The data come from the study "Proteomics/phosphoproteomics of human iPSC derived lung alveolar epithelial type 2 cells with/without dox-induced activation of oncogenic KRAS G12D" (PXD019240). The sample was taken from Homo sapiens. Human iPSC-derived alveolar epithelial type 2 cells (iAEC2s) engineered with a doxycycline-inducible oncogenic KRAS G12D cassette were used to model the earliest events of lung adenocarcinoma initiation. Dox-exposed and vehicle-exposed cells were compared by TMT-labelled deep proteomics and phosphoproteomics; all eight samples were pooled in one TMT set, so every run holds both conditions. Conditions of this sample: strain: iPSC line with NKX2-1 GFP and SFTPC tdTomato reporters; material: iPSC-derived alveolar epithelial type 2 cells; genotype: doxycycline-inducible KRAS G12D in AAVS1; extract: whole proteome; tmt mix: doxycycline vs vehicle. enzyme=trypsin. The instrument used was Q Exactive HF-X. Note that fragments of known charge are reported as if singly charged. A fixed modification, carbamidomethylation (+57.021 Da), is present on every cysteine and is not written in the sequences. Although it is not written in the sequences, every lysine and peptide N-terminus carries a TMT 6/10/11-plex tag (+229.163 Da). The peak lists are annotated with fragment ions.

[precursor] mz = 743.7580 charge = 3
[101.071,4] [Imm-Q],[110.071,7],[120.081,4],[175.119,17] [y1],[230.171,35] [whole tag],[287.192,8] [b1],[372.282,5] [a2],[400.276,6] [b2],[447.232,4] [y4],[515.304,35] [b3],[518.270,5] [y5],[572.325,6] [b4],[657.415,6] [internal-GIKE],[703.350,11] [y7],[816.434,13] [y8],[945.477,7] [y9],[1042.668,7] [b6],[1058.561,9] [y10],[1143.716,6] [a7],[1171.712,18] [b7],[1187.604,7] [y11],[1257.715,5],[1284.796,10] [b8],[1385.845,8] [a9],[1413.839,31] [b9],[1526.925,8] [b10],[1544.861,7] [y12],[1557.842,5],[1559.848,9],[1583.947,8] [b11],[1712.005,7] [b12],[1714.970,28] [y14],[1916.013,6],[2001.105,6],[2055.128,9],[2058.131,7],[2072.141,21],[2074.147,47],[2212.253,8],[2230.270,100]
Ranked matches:
#1 GLDGIKELEIGQAGSQR	confident, 99%
Formula: C90[13C]8H167N25[15N]2O31
Intensity explained: 57%
Bond coverage: 14 of 16
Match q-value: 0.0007
Protein match: Condensin complex subunit 1 (NCAPD2, Q15021)
Organism: Homo sapiens
Precursor neutral mass: 2228.252 Da
Order not fixed by the main ion series: G14-Q16